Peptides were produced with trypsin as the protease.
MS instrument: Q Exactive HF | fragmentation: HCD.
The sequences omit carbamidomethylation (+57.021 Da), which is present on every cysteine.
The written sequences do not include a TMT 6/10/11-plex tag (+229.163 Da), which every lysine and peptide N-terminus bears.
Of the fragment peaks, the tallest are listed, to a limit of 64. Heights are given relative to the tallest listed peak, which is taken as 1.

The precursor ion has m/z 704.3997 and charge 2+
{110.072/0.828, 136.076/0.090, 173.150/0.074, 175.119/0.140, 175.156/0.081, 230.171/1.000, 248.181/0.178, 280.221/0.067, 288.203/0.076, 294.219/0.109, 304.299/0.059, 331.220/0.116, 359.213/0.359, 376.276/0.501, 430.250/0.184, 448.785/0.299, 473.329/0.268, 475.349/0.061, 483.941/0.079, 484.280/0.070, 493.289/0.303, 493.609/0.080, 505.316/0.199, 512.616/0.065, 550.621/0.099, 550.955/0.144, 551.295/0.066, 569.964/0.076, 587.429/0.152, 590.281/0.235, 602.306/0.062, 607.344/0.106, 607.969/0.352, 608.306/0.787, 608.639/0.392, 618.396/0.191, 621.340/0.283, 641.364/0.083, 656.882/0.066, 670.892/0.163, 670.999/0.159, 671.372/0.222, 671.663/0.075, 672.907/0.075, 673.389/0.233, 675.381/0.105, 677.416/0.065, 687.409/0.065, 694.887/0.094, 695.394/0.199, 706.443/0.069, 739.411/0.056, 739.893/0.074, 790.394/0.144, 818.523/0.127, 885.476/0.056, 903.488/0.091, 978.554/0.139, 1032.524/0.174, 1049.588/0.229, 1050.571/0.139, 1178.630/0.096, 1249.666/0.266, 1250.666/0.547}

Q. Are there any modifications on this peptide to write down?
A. No modification to report.

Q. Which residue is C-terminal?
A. Lysine, i.e. K.

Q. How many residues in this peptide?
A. 8 amino acid residues.

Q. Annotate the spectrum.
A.
- y_1+, 376.276
- y_2+, 505.316
- y_3+, 618.396
- y_5+, 818.523
- y_6+, 978.554
- y_7+, 1049.588
- b_1+, 359.213
- b_2+, 430.250
- b_3+, 590.281
- b_5+, 790.394
- b_6+, 903.488
- b_7+, 1032.524
- b_6-H2O+, 885.476
- a_1+, 331.220
- prec-H2O++, 695.394
- cleaved tag, 230.171

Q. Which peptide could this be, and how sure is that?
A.
1) EACISLEK: secure

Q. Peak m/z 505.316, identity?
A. m/z 505.316 = y_2+; the last 2 residues (EK), charge 1+.

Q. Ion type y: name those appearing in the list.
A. y1, y2, y3, y5, y6 and y7.

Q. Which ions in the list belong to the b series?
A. b1, b2, b3, b5, b6 and b7.

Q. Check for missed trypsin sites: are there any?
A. No.